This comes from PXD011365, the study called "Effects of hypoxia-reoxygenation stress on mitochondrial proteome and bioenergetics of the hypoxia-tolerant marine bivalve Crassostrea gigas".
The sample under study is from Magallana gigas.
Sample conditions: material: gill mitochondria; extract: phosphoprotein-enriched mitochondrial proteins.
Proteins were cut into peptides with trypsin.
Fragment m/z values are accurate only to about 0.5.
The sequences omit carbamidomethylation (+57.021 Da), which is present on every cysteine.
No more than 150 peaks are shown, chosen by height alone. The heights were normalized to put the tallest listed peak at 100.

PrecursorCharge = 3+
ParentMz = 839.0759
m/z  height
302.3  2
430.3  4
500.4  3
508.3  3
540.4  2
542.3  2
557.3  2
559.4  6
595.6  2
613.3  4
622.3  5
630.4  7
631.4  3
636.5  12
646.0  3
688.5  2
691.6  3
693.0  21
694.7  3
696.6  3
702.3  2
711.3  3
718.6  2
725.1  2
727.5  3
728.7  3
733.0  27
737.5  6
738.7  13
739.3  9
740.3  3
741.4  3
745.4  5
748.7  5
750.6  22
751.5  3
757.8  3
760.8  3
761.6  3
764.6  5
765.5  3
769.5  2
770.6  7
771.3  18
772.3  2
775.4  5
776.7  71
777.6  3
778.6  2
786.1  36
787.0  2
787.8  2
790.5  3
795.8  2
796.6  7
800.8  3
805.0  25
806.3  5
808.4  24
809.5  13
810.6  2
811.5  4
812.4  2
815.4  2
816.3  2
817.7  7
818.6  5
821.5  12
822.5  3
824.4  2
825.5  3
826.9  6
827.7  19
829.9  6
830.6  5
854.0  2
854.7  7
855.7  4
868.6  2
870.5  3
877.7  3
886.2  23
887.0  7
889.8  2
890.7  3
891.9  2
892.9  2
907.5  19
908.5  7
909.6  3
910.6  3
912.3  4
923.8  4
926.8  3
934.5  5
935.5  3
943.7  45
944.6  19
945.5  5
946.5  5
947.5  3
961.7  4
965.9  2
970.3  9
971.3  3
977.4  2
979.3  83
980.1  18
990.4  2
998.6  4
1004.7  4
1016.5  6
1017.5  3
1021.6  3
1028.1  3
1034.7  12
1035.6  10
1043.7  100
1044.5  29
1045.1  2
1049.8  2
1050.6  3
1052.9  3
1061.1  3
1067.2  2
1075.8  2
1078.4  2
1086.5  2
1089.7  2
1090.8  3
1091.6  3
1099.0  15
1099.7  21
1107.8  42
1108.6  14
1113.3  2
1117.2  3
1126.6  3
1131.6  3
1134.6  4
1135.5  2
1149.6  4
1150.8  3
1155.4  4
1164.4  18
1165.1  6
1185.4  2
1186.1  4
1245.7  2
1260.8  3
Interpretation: GMLQEADSLADLHNLVADNLM(+15.99)TK 0.99
Formula: C105H175N29O38S2 | Calculated mass: 2514.2094 Da | Mass error: -1.4 ppm | Intensity explained: 51% | Bond coverage: 14 of 22 | Measured neutral mass: 2514.206 Da
Fragment assignments: y4 (508.3) | y5 (622.3) | b6 (630.4) | b6 isotope (631.4) | y11++ (636.5) | y12++ (693.0) | b7 (745.4) | y13++ (750.6) | y21+++ (776.7) | y14++ (786.1) | b15++ (805.0) | y7 (808.4) | y7 isotope (809.5) | y16++ (886.2) | y8 (907.5) | y8 isotope (908.5) | y17++ (943.7) | y18++ (979.3) | b10 (1016.5) | b10 isotope (1017.5) | y19-H2O++ (1034.7) | y19++ (1043.7) | y20++ (1107.8) | b11 (1131.6) | y21++ (1164.4)